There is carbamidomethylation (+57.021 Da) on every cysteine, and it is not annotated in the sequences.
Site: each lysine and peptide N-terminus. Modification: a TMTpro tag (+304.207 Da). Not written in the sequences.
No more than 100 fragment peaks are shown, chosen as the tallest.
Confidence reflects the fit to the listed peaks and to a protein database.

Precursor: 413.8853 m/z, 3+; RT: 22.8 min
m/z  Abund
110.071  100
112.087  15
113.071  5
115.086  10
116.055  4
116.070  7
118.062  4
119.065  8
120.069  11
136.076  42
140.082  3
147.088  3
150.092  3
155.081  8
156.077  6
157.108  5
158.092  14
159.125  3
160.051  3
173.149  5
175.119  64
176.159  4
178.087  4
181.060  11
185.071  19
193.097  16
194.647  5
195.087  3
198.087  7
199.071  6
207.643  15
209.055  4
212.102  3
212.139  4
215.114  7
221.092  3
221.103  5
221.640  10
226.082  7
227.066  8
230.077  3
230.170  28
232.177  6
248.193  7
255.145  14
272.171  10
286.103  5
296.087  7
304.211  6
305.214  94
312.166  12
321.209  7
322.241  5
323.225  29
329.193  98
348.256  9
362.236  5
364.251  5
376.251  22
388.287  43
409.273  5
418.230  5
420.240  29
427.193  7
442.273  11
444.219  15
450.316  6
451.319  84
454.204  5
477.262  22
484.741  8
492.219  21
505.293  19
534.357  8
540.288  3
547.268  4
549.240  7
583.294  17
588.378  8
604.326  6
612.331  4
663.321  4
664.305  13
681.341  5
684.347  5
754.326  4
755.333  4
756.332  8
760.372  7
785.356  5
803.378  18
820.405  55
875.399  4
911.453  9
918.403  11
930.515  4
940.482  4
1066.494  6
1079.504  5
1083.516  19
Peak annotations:
- y3, 329.193
- tag ion, 305.214
- y1, 175.119
- y7, 820.405
- Y immonium, 136.076
- b1, 420.240
- b2, 477.262
- int GYRD, 492.219
- y7-NH3, 803.378
- y5-NH3, 583.294
- y4, 444.219
- R-NH3 immonium, 112.087
- y2-NH3, 255.145
- y1-NH3, 158.092
- y3-NH3, 312.166
- y2, 272.171
- b5, 911.453
- b6++, 484.741
- y4-NH3, 427.193
- y1-H2O, 157.108
- a3, 612.331
Interpretation: DGYRDGPR 0.99
Precursor error: +1.0 ppm
Cleavages seen: 6 of 7
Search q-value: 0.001
Source protein: Eukaryotic translation initiation factor 4B (Eif4b, Q8BGD9)
Measured neutral mass: 1238.634 Da

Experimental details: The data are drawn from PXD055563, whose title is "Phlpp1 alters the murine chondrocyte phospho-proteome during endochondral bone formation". Organism of origin: Mus musculus. Sample conditions: material: chondrocytes; extract: total protein (unenriched); fraction: 01. Digestion enzyme: trypsin. MS used: Orbitrap Fusion Lumos.